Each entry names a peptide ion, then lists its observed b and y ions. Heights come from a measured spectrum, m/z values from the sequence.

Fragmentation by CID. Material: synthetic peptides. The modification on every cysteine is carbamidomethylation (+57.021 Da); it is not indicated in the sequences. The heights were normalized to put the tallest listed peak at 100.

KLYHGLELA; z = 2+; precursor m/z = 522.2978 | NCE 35
203.139=4 "y2"
242.186=1 "b2"
300.169=2 "b5++"
320.177=1 "y6++"
332.182=1 "y3"
356.711=2 "b6++"
405.250=2 "b3"
421.232=14 "b7++"
445.266=1 "y4"
458.250=1 "y8++"
477.774=100 "b8++"
502.287=2 "y5"
542.309=9 "b4"
599.330=1 "b5"
639.346=5 "y6"
712.414=7 "b6"
802.409=3 "y7"
841.457=17 "b7"
915.493=3 "y8"
954.541=1 "b8"

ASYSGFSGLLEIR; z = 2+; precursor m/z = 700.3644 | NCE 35
288.203=41 "y2"
322.140=2 "b3"
350.721=1 "y6++"
394.237=1 "y7++"
409.172=12 "b4"
417.246=66 "y3"
466.193=7 "b5"
496.282=2 "y9++"
530.330=61 "y4"
539.798=5 "y10++"
613.262=23 "b6"
621.330=77 "y11++"
643.414=23 "y5"
664.846=16 "y12++"
757.315=4 "b8"
787.467=100 "y7"
870.399=21 "b9"
934.536=50 "y8"
983.483=31 "b10"
991.557=70 "y9"
1078.589=58 "y10"
1112.526=26 "b11"
1225.610=18 "b12"
1241.652=4 "y11"

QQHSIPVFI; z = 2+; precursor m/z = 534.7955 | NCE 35
241.111=1 "b4++"
257.124=1 "b2"
279.170=11 "y2"
346.180=1 "b6++"
378.239=1 "y3"
394.183=1 "b3"
395.714=3 "b7++"
469.248=100 "b8++"
475.292=18 "y4"
481.215=1 "b4"
588.376=1 "y5"
594.299=14 "b5"
675.408=1 "y6"
691.352=1 "b6"
790.421=14 "b7"
812.466=1 "y7"
937.489=8 "b8"
940.525=1 "y8"

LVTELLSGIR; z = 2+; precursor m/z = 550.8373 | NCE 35
175.119=8 "y1"
213.160=20 "b2"
288.203=6 "y2"
314.207=5 "b3"
329.716=1 "y6++"
345.224=46 "y3"
394.237=1 "y7++"
432.257=59 "y4"
443.250=9 "b4"
444.761=23 "y8++"
494.295=1 "y9++"
545.341=35 "y5"
556.334=3 "b5"
658.425=21 "y6"
669.418=34 "b6"
756.450=21 "b7"
787.467=13 "y7"
813.472=5 "b8"
888.515=100 "y8"
926.556=19 "b9"
987.583=1 "y9"

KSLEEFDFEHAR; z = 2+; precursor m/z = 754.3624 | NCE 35
216.134=1 "b2"
246.156=4 "y2"
329.218=2 "b3"
383.215=26 "y3"
387.680=1 "y6++"
425.203=1 "b7++"
458.261=6 "b4"
461.214=2 "y7++"
512.258=16 "y4"
525.736=3 "y8++"
563.259=1 "b9++"
587.304=9 "b5"
590.257=8 "y9++"
631.788=3 "b10++"
646.799=21 "y10++"
659.326=100 "y5"
667.307=3 "b11++"
690.315=71 "y11++"
734.372=9 "b6"
774.353=43 "y6"
849.399=53 "b7"
921.421=76 "y7"
996.467=6 "b8"
1050.464=67 "y8"
1125.510=16 "b9"
1179.506=38 "y9"
1262.569=7 "b10"
1292.591=25 "y10"
1333.606=9 "b11"
1379.623=35 "y11"